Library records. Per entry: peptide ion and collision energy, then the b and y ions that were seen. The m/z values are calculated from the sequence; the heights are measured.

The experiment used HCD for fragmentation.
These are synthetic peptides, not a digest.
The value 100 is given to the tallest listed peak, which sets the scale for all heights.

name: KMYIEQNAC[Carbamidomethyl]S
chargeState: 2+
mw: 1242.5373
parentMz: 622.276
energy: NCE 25
peak_mz: [106.050, 260.143, 266.081, 337.118, 397.199, 423.206, 451.161, 454.221, 489.739, 536.290, 569.755, 579.219, 665.333, 708.262, 793.391, 821.346, 907.434, 978.471, 984.409, 1138.502]
abundance: [8, 7, 100, 10, 2, 13, 9, 28, 62, 41, 15, 9, 17, 10, 13, 3, 18, 71, 3, 5]
assignment: ["y1", "b2", "y2", "y3", "b6^2", "b3", "y4", "b7^2", "b8^2", "b4", "b9^2", "y5", "b5", "y6", "b6", "y7", "b7", "b8", "y8", "b9"]

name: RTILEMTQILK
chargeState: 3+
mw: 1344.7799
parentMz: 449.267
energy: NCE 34
peak_mz: [147.113, 187.144, 258.156, 260.197, 371.240, 373.281, 484.324, 501.340, 602.387, 613.367, 733.428, 845.455, 862.470]
abundance: [54, 13, 19, 25, 100, 15, 85, 14, 43, 71, 34, 11, 17]
assignment: ["y1", "y3^2", "b2", "y2", "b3", "y3", "b4", "y4", "y5", "b5", "y6", "b7", "y7"]

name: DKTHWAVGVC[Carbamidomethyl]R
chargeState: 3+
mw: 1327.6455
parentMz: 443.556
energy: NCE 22
peak_mz: [175.119, 217.613, 241.622, 244.129, 246.123, 295.658, 334.661, 335.150, 370.180, 419.714, 424.216, 434.218, 448.225, 482.236, 491.239, 492.745, 497.759, 543.269, 590.308, 607.317, 661.345, 668.315, 739.352, 838.421, 847.424]
abundance: [3, 2, 2, 3, 5, 11, 26, 13, 64, 48, 13, 13, 5, 35, 100, 3, 2, 38, 64, 2, 34, 4, 12, 2, 6]
assignment: ["y1", "y3^2", "b4^2", "b2", "y4^2", "y5^2", "b5^2", "y2", "b6^2", "b7^2", "y7^2", "y3", "b8^2", "b4", "y4", "y8^2", "b9^2", "y9^2", "y5", "y10^2", "y6", "b5", "b6", "b7", "y7"]

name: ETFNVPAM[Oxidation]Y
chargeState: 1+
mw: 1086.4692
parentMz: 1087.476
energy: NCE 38
peak_mz: [182.081, 231.098, 329.117, 378.166, 400.154, 492.209, 497.206, 591.277, 596.275]
abundance: [6, 15, 100, 6, 27, 10, 65, 6, 4]
assignment: ["y1", "b2", "y2", "b3", "y3", "b4", "y4", "b5", "y5"]